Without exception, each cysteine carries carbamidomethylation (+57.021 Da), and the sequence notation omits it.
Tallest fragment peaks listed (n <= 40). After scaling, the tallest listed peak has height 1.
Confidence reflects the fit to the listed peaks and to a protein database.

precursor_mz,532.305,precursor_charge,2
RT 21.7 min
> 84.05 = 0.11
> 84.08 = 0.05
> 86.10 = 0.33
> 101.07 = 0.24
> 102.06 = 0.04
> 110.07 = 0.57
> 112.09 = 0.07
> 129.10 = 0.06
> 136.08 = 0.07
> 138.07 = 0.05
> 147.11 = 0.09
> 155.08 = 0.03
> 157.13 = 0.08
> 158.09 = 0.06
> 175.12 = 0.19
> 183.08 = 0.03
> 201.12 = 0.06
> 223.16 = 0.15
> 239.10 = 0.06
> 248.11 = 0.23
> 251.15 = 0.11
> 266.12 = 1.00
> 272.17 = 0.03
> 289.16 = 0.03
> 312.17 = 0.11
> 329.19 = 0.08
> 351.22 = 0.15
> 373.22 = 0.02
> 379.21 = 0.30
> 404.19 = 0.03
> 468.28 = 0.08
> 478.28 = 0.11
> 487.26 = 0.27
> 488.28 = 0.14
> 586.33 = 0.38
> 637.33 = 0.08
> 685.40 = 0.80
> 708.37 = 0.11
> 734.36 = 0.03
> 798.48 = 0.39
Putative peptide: GAHIVVGTPGR
Conf.: firm
Other candidates: -
Molecular formula: C46H78N16O13 | Share of listed intensity explained: 83% | Backbone bonds with an ion: 7 of 10 | Organism: Paracoccus denitrificans | Residues whose order the peaks leave open: G1-A2, G7-T8, P9-G10
Labelled peaks:
266.12 b3+
685.40 y7+
110.07 Imm-H
798.48 y8+
586.33 y6+
86.10 Imm-L/I
379.21 b4+
487.26 y5+
101.07 a2+
248.11 b3-H2O+
175.12 y1+
351.22 a4+
223.16 int(HI-CO)
251.15 int(HI)
312.17 y3-NH3+
478.28 b5+
468.28 y9++
329.19 y3+
112.09 Imm-R-NH3
158.09 y1-NH3+
155.08 int(PG)

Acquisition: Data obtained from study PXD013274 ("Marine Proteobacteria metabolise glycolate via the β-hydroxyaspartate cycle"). Species of origin: Paracoccus denitrificans PD1222. The sample: strain: PD1222; material: cells; time: mid-exponential phase; extract: SDS lysate, tryptic peptides (SP3). Enzyme: trypsin. Instrument of acquisition: Q Exactive.